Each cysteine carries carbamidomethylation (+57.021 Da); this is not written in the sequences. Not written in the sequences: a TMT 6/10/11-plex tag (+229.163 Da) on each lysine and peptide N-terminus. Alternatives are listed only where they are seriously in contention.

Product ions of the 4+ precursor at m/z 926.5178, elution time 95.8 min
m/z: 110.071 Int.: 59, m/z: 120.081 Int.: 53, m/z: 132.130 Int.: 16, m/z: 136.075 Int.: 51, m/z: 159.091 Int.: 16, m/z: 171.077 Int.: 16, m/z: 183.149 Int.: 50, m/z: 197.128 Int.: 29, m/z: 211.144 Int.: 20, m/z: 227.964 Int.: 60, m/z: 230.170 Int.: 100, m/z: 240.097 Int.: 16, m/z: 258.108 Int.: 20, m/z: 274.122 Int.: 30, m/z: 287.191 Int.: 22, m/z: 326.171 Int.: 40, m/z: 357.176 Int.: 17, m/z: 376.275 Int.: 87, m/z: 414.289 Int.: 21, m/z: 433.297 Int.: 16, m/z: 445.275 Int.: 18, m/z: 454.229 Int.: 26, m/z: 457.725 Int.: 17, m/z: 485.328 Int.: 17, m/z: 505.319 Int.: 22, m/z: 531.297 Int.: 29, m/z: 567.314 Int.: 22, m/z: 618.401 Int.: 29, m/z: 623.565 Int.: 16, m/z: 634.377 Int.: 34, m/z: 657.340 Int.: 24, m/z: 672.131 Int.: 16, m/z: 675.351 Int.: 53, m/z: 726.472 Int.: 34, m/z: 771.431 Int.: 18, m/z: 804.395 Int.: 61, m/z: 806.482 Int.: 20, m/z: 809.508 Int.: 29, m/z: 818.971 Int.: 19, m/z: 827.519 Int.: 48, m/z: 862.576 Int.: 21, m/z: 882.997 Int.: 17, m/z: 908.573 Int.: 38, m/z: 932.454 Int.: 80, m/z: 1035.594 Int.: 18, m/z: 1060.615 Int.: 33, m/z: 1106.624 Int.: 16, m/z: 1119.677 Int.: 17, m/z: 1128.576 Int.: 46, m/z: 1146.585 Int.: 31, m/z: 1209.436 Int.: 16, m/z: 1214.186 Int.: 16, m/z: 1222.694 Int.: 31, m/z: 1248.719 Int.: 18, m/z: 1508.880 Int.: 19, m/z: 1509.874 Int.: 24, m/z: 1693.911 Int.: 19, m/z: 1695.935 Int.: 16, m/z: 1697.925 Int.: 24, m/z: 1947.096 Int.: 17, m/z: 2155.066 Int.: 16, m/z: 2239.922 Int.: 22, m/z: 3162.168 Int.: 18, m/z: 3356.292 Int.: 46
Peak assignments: y1 +K = 376.275 | y3 +EK = 862.576 | y5 +EQ = 1119.677 | y6 +E = 1248.719 | y8 +FL = 1508.880 | y9 2+ +Q = 818.971 | y10 2+ +Q = 882.997 | y17 2+ = 1222.694 | b3 +SVD = 531.297 | b5 +GS = 675.351 | b6 +E = 804.395 | b7 +Q = 932.454 | b9 +LT = 1146.585 | y17-NH3 2+ = 1214.186 | b5-H2O = 657.340 | b9-H2O = 1128.576 | internal-PID = 326.171 | internal-IDGA = 357.176 | internal-PIDGA = 454.229 | internal-PIDGAL = 567.314 | immonium F = 120.081 | intact tag = 230.170 | y8 M+1 = 1509.874
Putative peptide: SVDGSEQLTIPIDGALLQQFLEEQEKK
Match confidence: 0.98
Theoretical neutral mass: 3702.0336 Da
Matched intensity: 45%
Cleavages seen: 13 of 26
Protein: Origin recognition complex subunit 2 (Orc2, Q24168)
Location: 592-618
Residues the ladder does not order: S1-D3, G4-S5, L8-T9, P11-L17, F20-L21, E23-Q24, E25-K26

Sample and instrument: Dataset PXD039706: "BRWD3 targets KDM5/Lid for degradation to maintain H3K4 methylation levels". The material is from Drosophila melanogaster. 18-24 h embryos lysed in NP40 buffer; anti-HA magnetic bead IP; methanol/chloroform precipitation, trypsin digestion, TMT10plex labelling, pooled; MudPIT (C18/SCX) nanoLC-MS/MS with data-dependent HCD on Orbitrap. Enzymatic digestion was performed using trypsin. Instrument = Orbitrap Fusion; fragmentation = HCD.